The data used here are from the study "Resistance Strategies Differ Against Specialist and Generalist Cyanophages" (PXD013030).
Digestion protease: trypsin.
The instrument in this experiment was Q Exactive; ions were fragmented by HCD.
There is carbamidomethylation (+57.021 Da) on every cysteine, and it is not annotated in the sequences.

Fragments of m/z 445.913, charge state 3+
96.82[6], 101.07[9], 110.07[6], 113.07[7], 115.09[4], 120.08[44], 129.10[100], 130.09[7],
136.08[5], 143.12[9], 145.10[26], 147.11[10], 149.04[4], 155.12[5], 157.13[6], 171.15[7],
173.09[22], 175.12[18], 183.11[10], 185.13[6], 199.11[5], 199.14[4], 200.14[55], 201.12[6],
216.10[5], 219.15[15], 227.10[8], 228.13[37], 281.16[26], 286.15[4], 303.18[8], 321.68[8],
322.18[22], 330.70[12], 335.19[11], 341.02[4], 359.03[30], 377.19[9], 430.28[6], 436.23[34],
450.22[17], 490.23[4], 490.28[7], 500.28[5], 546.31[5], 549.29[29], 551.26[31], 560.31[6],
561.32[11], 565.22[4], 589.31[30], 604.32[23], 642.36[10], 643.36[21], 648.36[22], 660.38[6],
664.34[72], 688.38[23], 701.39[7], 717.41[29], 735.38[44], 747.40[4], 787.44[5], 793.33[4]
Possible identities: {"ADRFVVVVDSTK": "99%"}
Calculated mass: 1334.7194 Da | Share of listed intensity explained: 31% | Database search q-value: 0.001 | Neutral mass: 1334.717 Da | Residues whose order the peaks leave open: A1-V5, S10-T11
Peak labels: y1-18 (129.10); F immonium (120.08); b5 (589.31); y5 (549.29); b6 (688.38); y6 (648.36); y4 (450.22); y3 (335.19); a5 (561.32); y1 (147.11); y1-17 (130.09); a6 (660.38); b7 (787.44); b5-18^2+ (286.15)